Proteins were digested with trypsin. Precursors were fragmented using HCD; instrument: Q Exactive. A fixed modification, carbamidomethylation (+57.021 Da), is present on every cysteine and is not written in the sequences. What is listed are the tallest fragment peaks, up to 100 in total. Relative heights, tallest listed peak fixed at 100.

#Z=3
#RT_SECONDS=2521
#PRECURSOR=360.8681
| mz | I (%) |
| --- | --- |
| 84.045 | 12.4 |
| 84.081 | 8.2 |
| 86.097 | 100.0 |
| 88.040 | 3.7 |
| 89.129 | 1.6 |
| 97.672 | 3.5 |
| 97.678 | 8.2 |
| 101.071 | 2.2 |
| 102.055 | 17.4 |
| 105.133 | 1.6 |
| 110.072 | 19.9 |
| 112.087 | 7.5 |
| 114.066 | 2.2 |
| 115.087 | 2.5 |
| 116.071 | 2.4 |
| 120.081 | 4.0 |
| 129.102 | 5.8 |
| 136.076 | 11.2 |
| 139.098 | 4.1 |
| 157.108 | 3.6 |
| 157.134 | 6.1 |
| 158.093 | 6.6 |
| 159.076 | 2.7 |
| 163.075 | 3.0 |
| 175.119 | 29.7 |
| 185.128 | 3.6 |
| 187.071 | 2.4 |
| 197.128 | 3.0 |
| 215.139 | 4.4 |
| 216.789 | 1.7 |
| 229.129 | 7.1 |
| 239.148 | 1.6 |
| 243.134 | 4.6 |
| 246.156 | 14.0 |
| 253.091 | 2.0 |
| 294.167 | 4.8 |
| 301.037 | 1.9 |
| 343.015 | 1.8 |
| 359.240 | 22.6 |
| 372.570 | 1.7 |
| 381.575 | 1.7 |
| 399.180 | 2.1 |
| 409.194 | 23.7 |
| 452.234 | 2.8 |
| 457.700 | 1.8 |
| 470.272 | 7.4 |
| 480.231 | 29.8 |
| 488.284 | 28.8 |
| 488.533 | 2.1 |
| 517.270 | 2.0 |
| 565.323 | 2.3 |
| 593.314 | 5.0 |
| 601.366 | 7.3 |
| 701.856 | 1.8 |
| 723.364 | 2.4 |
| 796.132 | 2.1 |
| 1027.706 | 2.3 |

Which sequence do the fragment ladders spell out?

At charge 3+, a precursor m/z of 360.8681 gives a neutral mass of 1079.582 Da.

The y ladder begins at 19.018 (water plus a proton) and is read from the C-terminus:
y1 175.119: +156.101 = R
y2 246.156: +71.037 = A
y3 359.240: +113.084 = L/I
y4 488.284: +129.044 = E
y5 601.366: +113.082 = L/I
Taking the last y ion from MH+ leaves 479.22 = a stretch of undetermined residues

The b series is read from the N-terminus and starts from a proton (1.007):
b2 294.167: +293.160 = a gap (could be H + R, in either order)
b3 409.194: +115.027 = D
b4 480.231: +71.037 = A
b5 593.314: +113.083 = L/I

These singly charged ions give only part of the sequence: <gap 293.160>DALELAR. L = Leu or Ile.

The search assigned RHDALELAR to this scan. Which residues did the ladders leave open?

293.160 = RH (calculated 293.160)
Peptide mass: 1079.584 Da (calculated).

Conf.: 99%
Assigned peaks:
86.097 immonium L/I
480.231 b4
175.119 y1
488.284 y4
409.194 b3
359.240 y3
110.072 immonium H
102.055 immonium E
246.156 y2
84.045 immonium E-H2O
112.087 immonium R-NH3
470.272 y4-H2O
601.366 y5
229.129 y2-NH3
158.093 y1-NH3
157.134 internal AL-CO
593.314 b5
294.167 b2
243.134 internal LE
215.139 internal LE-CO
88.040 immonium D
157.108 y1-H2O
185.128 internal AL
452.234 a4
159.076 internal DA-CO
187.071 internal DA
565.323 a5
253.091 internal HD